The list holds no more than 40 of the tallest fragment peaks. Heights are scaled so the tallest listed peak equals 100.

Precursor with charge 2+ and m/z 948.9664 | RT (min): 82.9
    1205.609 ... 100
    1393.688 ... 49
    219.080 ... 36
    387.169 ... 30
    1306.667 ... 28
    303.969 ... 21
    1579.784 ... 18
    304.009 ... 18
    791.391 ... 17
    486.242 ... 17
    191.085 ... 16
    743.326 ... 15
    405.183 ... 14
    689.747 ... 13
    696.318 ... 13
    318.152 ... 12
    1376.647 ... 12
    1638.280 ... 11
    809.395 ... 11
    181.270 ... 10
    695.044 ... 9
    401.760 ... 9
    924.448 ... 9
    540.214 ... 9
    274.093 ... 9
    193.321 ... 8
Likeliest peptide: SMVSVSTPIADIYEQEK
Probability correct: 99%
Other candidates: none in contention
Modifications: none; Precursor mass error: -0.2 ppm; Backbone bonds with an ion: 9 of 16; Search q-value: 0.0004; Source protein: Microtubule-associated protein 1 light chain 3 alpha (MAP1LC3A, Q2HJ23); Residues: 87-103; Measured neutral mass: 1895.918 Da; Termini: one end was not made by the enzyme; Residues whose order the peaks leave open: S1-M2, P8-A10, Y13-K17
Ion assignments:
a(2) 191.085
b(2) 219.080
b(3) 318.152
b(4)-H2O 387.169
b(4) 405.183
b(5)-H2O 486.242
y(5) 696.318
y(6)-H2O 791.391
y(6) 809.395
y(7) 924.448
y(10) 1205.609
y(11) 1306.667
y(12)-NH3 1376.647
y(12) 1393.688
y(14) 1579.784

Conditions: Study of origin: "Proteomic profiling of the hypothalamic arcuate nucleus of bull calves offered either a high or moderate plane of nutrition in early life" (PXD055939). The sample is from Bos taurus. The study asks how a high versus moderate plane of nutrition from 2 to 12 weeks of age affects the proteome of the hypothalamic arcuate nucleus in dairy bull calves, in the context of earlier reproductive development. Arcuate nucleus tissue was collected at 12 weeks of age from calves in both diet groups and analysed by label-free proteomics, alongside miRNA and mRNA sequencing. Sample conditions: material: hypothalamic arcuate nucleus. Proteins were subjected to digestion with trypsin. Fragmentation: HCD; instrument: Q Exactive HF.